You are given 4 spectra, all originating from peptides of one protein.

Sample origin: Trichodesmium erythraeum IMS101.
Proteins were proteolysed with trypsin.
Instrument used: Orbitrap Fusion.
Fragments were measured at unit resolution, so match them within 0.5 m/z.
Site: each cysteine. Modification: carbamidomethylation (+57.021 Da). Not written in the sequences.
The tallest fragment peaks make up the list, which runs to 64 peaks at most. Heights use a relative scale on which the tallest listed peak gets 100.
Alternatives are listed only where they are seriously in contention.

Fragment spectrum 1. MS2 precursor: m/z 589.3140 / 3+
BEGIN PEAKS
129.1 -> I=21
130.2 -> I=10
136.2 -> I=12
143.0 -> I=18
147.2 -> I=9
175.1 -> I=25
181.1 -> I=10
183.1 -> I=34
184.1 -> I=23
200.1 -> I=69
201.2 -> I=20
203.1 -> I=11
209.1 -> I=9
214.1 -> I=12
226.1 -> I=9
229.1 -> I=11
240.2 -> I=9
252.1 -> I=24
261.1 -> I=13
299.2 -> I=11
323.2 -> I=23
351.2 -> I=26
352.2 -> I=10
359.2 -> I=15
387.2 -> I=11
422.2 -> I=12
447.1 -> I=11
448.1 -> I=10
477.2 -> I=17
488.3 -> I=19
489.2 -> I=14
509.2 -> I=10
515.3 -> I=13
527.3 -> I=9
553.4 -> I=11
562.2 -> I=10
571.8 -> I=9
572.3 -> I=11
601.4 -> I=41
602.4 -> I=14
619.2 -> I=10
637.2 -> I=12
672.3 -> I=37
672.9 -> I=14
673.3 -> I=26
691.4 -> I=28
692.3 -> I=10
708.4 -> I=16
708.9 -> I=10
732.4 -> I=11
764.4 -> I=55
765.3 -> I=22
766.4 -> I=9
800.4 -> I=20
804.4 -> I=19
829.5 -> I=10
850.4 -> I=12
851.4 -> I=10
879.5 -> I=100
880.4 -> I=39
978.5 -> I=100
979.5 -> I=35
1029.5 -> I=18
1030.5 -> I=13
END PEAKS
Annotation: y1 +K (147.2); y2 +N (261.1); y4 +NI (488.3); y6 +PS (672.3); y7 +K (800.4); y9 +TQ (1029.5); y9^2 (515.3); y10^2 +L (571.8); y12^2 +AM (672.9); y13^2 +A (708.4); b2 +[Gln->pyro-Glu]-QP (209.1); b4 +AA (351.2); b5 +A (422.2); y1-18 (129.1); a2 (181.1); a3 (252.1); a4 (323.2); y9 13C (1030.5)
Possible peptides:
1. [Gln->pyro-Glu]-QPAAAAMLTQKPSNINK (confidence 99%)

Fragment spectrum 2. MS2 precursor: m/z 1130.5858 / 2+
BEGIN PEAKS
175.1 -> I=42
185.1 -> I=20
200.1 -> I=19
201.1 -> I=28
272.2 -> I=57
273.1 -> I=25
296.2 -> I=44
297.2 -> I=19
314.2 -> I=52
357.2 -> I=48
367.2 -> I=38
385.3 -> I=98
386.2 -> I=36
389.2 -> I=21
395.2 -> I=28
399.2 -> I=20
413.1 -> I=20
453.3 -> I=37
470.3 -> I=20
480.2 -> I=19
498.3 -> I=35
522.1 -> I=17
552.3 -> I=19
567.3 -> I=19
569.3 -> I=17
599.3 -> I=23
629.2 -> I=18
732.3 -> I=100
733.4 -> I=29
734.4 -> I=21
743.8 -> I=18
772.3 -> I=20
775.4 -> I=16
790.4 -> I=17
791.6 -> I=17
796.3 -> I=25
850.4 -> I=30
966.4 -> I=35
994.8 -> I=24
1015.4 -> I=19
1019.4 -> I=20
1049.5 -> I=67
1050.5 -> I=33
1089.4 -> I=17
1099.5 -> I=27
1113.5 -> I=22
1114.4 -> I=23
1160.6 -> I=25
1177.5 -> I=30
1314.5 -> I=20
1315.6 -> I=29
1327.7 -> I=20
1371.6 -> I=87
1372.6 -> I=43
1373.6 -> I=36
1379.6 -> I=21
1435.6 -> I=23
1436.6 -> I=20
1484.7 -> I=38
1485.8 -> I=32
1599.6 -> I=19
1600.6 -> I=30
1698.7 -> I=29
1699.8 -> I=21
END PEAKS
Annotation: y1 +R (175.1); y3 +VD (389.2); y6 +FLM[Oxidation] (796.3); y9 +TTD (1113.5); y12 +GHQ (1435.6); y13^2 +I (775.4); b2 +LS (201.1); b3 +L (314.2); b4 +A (385.3); b5 +I (498.3); b10 (1019.4); b3-18 (296.2); b4-18 (367.2); b5-18 (480.2); a4 (357.2); a5 (470.3); a6 (569.3); b4 13C (386.2); y12 13C (1436.6)
Possible peptides:
1. LSLAIVDIGHQTTDFLM[Oxidation]VDR (confidence 99%)

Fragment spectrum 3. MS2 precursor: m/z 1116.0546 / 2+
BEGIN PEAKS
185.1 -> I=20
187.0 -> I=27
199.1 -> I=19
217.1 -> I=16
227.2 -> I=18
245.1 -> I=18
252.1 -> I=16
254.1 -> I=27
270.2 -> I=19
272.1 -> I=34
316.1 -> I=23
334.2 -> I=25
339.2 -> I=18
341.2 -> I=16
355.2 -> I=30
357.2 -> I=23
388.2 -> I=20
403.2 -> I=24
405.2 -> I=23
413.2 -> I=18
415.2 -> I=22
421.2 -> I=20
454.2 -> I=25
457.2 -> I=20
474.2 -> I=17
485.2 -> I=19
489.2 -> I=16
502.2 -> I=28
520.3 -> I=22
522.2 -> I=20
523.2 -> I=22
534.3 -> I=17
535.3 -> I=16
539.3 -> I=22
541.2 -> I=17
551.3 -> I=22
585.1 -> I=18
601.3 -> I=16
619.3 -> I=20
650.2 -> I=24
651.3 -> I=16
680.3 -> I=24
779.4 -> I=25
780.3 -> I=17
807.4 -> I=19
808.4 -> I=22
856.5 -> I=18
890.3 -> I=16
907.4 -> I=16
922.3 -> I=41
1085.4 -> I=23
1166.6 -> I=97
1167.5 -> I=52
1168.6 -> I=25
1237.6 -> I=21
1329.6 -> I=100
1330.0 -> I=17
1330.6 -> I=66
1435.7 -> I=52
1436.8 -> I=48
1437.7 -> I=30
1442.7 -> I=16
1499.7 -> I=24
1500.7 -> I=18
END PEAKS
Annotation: y4 (551.3); y5 +E (680.3); y6 +Q (808.4); y7 +N (922.3); y8 +Y (1085.4); y10 +PF (1329.6); y11 +L (1442.7); y12 +G (1499.7); y14^2 +VI (856.5); b2 +GE (187.0); b3 +F (334.2); b4 +S (421.2); b5 +V (520.3); b6 +V (619.3); y3-18 (405.2); y4-17 (534.3); b3-18 (316.1); b4-18 (403.2); b5-18 (502.2); b6-18 (601.3); y12 13C (1500.7)
Possible peptides:
1. GEFSVVIGLPFYNQEQFEK (confidence 99%)

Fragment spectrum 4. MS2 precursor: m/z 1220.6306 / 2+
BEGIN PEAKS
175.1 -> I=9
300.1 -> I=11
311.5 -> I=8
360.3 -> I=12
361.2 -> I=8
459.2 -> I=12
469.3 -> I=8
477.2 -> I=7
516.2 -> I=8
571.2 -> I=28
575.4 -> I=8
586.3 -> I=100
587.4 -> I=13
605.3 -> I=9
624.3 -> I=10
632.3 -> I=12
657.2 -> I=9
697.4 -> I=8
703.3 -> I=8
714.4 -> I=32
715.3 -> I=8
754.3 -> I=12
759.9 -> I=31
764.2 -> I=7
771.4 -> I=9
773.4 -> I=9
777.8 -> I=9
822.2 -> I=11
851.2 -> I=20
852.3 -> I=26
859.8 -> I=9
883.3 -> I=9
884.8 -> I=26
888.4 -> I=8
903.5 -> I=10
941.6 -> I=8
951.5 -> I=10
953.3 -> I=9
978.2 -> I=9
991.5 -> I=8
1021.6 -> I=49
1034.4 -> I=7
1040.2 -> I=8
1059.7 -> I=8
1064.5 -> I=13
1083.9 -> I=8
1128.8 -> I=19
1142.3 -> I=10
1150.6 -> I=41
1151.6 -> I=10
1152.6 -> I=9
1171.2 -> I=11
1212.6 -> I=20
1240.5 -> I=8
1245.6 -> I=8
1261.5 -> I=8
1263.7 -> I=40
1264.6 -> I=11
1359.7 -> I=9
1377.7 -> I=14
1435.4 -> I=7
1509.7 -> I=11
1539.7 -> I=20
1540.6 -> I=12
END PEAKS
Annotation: y1 +R (175.1); y3 +GQ (360.3); y5 +PE (586.3); y6 +K (714.4); y9 +AVH (1021.6); y10 +E (1150.6); y11 +L (1263.7); y11^2 (632.3); y13 +YL (1539.7); y17^2 (978.2); b3 +IEG (300.1); b10 (1064.5); y6-17 (697.4); y11-18 (1245.6); y12-17 (1359.7); b5-17 (469.3); b8-17 (771.4); b9-18 (883.3); y5 13C (587.4); y6 13C (715.3); y10 13C (1151.6); y11 13C (1264.6); y13 13C (1540.6)
Possible peptides:
1. IEGADSQSLYLLEAVHKPEGQR (confidence 99%)

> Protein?
Uncharacterized protein (Tery_4593, Q10W05).

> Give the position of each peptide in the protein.
QPAAAAMLTQKPSNINK (5-21), GEFSVVIGLPFYNQEQFEK (128-146), LSLAIVDIGHQTTDFLMVDR (204-223), IEGADSQSLYLLEAVHKPEGQR (249-270).

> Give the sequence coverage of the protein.
The protein has 364 residues and they cover 78 of them (21%).